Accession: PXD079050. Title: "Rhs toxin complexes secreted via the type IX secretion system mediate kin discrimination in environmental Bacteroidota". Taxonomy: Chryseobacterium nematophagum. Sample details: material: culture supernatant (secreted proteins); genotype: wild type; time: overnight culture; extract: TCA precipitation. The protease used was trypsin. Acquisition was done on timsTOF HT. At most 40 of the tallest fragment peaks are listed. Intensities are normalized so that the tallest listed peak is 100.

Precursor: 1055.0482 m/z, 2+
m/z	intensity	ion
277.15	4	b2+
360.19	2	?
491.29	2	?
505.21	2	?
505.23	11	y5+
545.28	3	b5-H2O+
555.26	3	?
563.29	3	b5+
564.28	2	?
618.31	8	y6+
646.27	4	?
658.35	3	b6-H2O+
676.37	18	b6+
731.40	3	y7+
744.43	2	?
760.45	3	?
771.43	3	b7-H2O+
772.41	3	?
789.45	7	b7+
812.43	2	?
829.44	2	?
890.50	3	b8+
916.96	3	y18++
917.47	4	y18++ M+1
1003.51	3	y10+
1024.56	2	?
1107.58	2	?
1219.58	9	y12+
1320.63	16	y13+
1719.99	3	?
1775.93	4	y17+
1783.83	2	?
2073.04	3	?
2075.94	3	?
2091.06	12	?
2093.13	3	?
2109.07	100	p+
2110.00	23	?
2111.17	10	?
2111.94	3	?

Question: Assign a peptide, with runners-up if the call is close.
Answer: YIGQTLITTDGNTLLGADDK (confident)

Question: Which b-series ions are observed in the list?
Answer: b2, b5, b6, b7 and b8.

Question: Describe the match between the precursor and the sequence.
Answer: The calculated m/z equals 1055.0391; accordingly, the error equals +8.6 ppm.